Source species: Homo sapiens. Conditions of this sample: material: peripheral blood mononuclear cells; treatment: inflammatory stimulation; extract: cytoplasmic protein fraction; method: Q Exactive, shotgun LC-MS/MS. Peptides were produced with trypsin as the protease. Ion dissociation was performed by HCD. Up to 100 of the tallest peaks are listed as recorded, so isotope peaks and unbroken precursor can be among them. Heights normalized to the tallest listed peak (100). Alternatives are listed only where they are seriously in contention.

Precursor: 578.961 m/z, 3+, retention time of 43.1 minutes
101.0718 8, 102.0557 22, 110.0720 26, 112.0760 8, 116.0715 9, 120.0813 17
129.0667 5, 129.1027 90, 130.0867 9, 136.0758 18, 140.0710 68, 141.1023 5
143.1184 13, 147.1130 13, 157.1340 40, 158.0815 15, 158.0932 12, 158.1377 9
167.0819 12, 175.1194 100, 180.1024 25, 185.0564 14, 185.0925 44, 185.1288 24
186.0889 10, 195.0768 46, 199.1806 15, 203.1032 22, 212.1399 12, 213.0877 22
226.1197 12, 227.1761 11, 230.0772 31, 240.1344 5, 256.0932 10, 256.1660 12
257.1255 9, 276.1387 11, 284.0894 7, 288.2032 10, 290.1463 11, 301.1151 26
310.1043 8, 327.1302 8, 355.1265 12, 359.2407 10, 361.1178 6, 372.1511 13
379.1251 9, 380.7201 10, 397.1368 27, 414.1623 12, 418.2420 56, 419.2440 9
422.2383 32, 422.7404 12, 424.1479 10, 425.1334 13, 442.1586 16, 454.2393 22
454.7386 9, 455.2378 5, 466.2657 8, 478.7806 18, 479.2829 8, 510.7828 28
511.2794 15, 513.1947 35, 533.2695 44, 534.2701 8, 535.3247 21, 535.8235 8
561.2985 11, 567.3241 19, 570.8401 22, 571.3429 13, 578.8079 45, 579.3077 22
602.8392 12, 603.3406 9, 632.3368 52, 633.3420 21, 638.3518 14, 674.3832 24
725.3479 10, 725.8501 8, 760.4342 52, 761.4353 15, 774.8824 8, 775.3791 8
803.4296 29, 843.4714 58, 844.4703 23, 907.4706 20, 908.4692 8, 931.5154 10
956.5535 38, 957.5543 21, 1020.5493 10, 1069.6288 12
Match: ETDNAAIIM(+15.99)KVDKDR
Confidence: 0.99
Other contenders: n/a
Modifications: oxidation on M9 | Molecular formula: C71H123N21O27S | Monoisotopic mass: 1733.8618 Da | Intensity explained: 52% | Bond coverage: 12 of 14 | Source protein: Glia maturation factor gamma (GMFG, O60234) | Position in protein: 26-40 | Protein's organism: Homo sapiens
Assignments: a1 (102.0557); y1-NH3 (158.0932); y1 (175.1194); a2 (203.1032); b2-H2O (213.0877); AAI internal (256.1660); NAA internal (257.1255); y2 (290.1463); DNA internal (301.1151); DNAA internal (372.1511); y6²⁺ (380.7201); y3 (418.2420); y3 isotope (419.2440); y7-CH4SO²⁺ (422.2383); y7-CH4SO²⁺ isotope (422.7404); b4-H2O (442.1586); y7²⁺ (454.2393); y7²⁺ isotope (454.7386); y7²⁺ 2nd isotope (455.2378); y8-CH4SO²⁺ (478.7806); y8-CH4SO²⁺ isotope (479.2829); y8²⁺ (510.7828); b5-H2O (513.1947); y4 (533.2695); y4 isotope (534.2701); y9-CH4SO²⁺ (535.3247); y9-CH4SO²⁺ isotope (535.8235); y9²⁺ (567.3241); y10-CH4SO²⁺ (570.8401); y10-CH4SO²⁺ isotope (571.3429); y10²⁺ (602.8392); y10²⁺ isotope (603.3406); y5 (632.3368); y5 isotope (633.3420); y11²⁺ (638.3518); y6 (760.4342); y6 isotope (761.4353); y14²⁺ (803.4296); y7-CH4SO (843.4714); y7-CH4SO isotope (844.4703); y7 (907.4706); y7 isotope (908.4692); y8-CH4SO (956.5535); y8-CH4SO isotope (957.5543); y8 (1020.5493)